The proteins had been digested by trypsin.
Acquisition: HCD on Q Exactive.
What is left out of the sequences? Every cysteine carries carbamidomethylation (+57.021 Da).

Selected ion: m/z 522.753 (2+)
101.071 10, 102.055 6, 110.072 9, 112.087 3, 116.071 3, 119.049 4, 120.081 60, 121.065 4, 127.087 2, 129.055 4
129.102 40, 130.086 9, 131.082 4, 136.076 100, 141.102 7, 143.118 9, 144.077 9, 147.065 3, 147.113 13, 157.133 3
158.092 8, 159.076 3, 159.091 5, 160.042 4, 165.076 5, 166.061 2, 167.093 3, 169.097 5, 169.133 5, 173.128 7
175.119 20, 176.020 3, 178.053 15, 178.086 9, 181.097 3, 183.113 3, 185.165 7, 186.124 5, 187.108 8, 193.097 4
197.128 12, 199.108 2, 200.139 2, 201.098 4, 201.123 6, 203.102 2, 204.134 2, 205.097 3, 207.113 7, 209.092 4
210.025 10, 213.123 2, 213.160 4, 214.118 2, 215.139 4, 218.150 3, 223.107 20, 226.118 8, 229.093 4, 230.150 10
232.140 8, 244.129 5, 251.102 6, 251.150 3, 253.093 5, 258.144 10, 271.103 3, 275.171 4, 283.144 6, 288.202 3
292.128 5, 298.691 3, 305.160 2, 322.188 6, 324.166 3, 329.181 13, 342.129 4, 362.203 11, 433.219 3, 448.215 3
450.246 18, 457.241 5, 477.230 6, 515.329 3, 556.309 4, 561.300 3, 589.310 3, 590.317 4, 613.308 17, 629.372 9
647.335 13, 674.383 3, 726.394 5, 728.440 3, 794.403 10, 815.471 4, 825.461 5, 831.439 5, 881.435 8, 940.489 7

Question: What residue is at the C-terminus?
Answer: Lysine, written K.

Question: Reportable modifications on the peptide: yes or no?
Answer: No modifications to list.

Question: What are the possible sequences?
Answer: YSFGLDSGAK (0.99)

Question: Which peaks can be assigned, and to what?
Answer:
m/z 120.081: F immonium
m/z 129.102: y1-H2O
m/z 130.086: y1-NH3
m/z 136.076: Y immonium
m/z 147.113: y1
m/z 200.139: y2-H2O
m/z 201.123: y2-NH3
m/z 218.150: y2
m/z 223.107: a2
m/z 251.102: b2
m/z 258.144: y3-NH3
m/z 275.171: y3
m/z 292.128: internal SFG
m/z 362.203: y4
m/z 477.230: y5
m/z 590.317: y6
m/z 647.335: y7
m/z 794.403: y8
m/z 881.435: y9

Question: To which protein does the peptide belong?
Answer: Peptidase_M13 domain-containing protein (A0A1I8GQK7), residues 326 to 335 (shared; other genes: 4).

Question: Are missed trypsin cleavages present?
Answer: Zero missed sites.

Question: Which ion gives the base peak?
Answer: m/z 136.076, ion Y immonium, the immonium ion of tyrosine.

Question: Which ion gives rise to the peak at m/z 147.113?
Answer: The annotation at m/z 147.113 is y1, which stands for the last residue (K), charge 1+.